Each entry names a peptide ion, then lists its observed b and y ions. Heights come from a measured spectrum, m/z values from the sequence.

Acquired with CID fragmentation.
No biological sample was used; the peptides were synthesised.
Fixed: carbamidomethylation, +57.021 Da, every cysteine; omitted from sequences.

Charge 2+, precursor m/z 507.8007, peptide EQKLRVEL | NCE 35
379.250 = 10 (y6^2+)
442.253 = 40 (b7^2+)
443.279 = 20 (y7^2+)
499.287 = 999 (b4)
516.314 = 20 (y4)
629.398 = 20 (y5)
757.493 = 20 (y6)

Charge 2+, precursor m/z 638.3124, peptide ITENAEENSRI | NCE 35
215.139 = 150 (b2)
288.203 = 130 (y2)
344.182 = 40 (b3)
375.235 = 250 (y3)
409.704 = 30 (y7^2+)
458.225 = 120 (b4)
466.725 = 40 (y8^2+)
489.278 = 470 (y4)
529.262 = 290 (b5)
531.247 = 300 (y9^2+)
572.765 = 999 (b10^2+)
581.770 = 370 (y10^2+)
618.321 = 669 (y5)
658.304 = 90 (b6)
747.363 = 999 (y6)
787.347 = 80 (b7)
818.400 = 410 (y7)
901.390 = 80 (b8)
932.443 = 509 (y8)
988.422 = 60 (b9)
1061.486 = 509 (y9)
1144.523 = 40 (b10)
1162.533 = 100 (y10)

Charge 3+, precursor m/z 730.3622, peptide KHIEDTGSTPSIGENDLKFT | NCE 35
267.134 = 80 (y2)
395.229 = 70 (y3)
462.227 = 10 (y8^2+)
485.235 = 70 (b9^2+)
508.288 = 30 (b4)
518.769 = 20 (y9^2+)
533.762 = 10 (b10^2+)
562.285 = 40 (y10^2+)
577.278 = 40 (b11^2+)
610.812 = 190 (y11^2+)
623.315 = 50 (b5)
633.820 = 240 (b12^2+)
661.335 = 80 (y12^2+)
662.331 = 150 (b13^2+)
737.383 = 10 (y6)
783.873 = 70 (b15^2+)
841.387 = 80 (b16^2+)
866.425 = 40 (y7)
868.416 = 30 (b8)
897.929 = 320 (b17^2+)
905.921 = 20 (y17^2+)
923.447 = 210 (y8)
961.976 = 999 (b18^2+)
969.464 = 200 (b9)
1030.992 = 10 (y19^2+)
1035.510 = 410 (b19^2+)
1036.531 = 90 (y9)
1123.563 = 10 (y10)
1153.548 = 10 (b11)
1220.616 = 50 (y11)
1266.632 = 20 (b12)

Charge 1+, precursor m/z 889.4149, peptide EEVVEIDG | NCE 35
358.161 = 60 (b3)
433.193 = 60 (y4)
457.229 = 120 (b4)
532.261 = 80 (y5)
586.272 = 310 (b5)
631.330 = 30 (y6)
699.356 = 999 (b6)
814.383 = 619 (b7)

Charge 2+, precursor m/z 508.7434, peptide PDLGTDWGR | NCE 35
175.119 = 12 (y1)
213.087 = 662 (b2)
232.140 = 60 (y2)
326.171 = 289 (b3)
383.193 = 60 (b4)
402.704 = 24 (y7^2+)
418.220 = 722 (y3)
484.240 = 60 (b5)
533.247 = 229 (y4)
599.267 = 421 (b6)
634.294 = 301 (y5)
691.316 = 999 (y6)
785.346 = 24 (b7)
804.400 = 903 (y7)
919.427 = 277 (y8)

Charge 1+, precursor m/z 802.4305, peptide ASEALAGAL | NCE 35
359.156 = 10 (b4)
444.282 = 40 (y5)
472.240 = 80 (b5)
515.319 = 40 (y6)
543.277 = 180 (b6)
600.299 = 160 (b7)
644.361 = 20 (y7)
671.336 = 999 (b8)

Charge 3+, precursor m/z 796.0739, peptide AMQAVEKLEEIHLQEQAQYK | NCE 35
310.176 = 160 (y2)
331.143 = 120 (b3)
402.181 = 140 (b4)
436.239 = 10 (b8^2+)
438.235 = 60 (y3)
501.249 = 160 (b5)
509.272 = 110 (y4)
565.282 = 70 (b10^2+)
572.791 = 480 (y9^2+)
621.824 = 100 (b11^2+)
629.333 = 989 (y10^2+)
630.292 = 350 (b6)
637.330 = 240 (y5)
690.353 = 729 (b12^2+)
693.854 = 130 (y11^2+)
746.895 = 500 (b13^2+)
758.387 = 210 (b7)
766.373 = 360 (y6)
810.924 = 70 (b14^2+)
814.918 = 330 (y13^2+)
871.471 = 150 (b8)
875.446 = 330 (b15^2+)
878.965 = 839 (y14^2+)
894.432 = 729 (y7)
939.475 = 170 (b16^2+)
943.486 = 999 (y15^2+)
974.993 = 180 (b17^2+)
993.021 = 859 (y16^2+)
1000.513 = 150 (b9)
1007.516 = 849 (y8)
1028.539 = 799 (y17^2+)
1039.023 = 450 (b18^2+)
1092.568 = 360 (y18^2+)
1120.554 = 230 (b19^2+)
1129.556 = 669 (b10)
1144.575 = 230 (y9)
1242.640 = 320 (b11)
1257.659 = 90 (y10)
1379.699 = 10 (b12)
1386.701 = 40 (y11)
1492.783 = 10 (b13)
1515.744 = 20 (y12)
1620.841 = 10 (b14)

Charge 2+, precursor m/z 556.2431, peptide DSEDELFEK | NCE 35
203.066 = 200 (b2)
276.155 = 240 (y2)
332.109 = 80 (b3)
423.224 = 659 (y3)
447.136 = 140 (b4)
455.214 = 180 (y7^2+)
498.730 = 150 (y8^2+)
536.308 = 320 (y4)
576.178 = 110 (b5)
665.350 = 270 (y5)
689.262 = 270 (b6)
780.377 = 999 (y6)
836.331 = 210 (b7)
909.420 = 879 (y7)
965.373 = 250 (b8)

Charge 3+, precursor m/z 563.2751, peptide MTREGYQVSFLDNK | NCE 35
233.095 = 10 (b2)
261.156 = 110 (y2)
318.671 = 30 (y5^2+)
362.187 = 90 (y6^2+)
369.666 = 20 (b6^2+)
376.183 = 150 (y3)
389.197 = 50 (b3)
411.721 = 120 (y7^2+)
433.695 = 450 (b7^2+)
475.751 = 90 (y8^2+)
483.229 = 450 (b8^2+)
489.267 = 330 (y4)
518.239 = 150 (b4)
526.745 = 270 (b9^2+)
575.261 = 20 (b5)
600.279 = 120 (b10^2+)
636.335 = 460 (y5)
650.314 = 10 (y11^2+)
656.821 = 150 (b11^2+)
714.335 = 200 (b12^2+)
723.367 = 999 (y6)
728.365 = 80 (y12^2+)
738.324 = 100 (b6)
771.356 = 70 (b13^2+)
778.889 = 170 (y13^2+)
822.436 = 360 (y7)
866.383 = 200 (b7)
950.494 = 20 (y8)
965.451 = 90 (b8)
1052.483 = 20 (b9)

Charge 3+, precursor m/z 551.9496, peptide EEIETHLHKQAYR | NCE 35
333.190 = 300 (y5^2+)
401.720 = 200 (y6^2+)
458.262 = 200 (y7^2+)
526.791 = 300 (y8^2+)
537.278 = 300 (y4)
577.315 = 699 (y9^2+)
641.836 = 799 (y10^2+)
698.378 = 999 (y11^2+)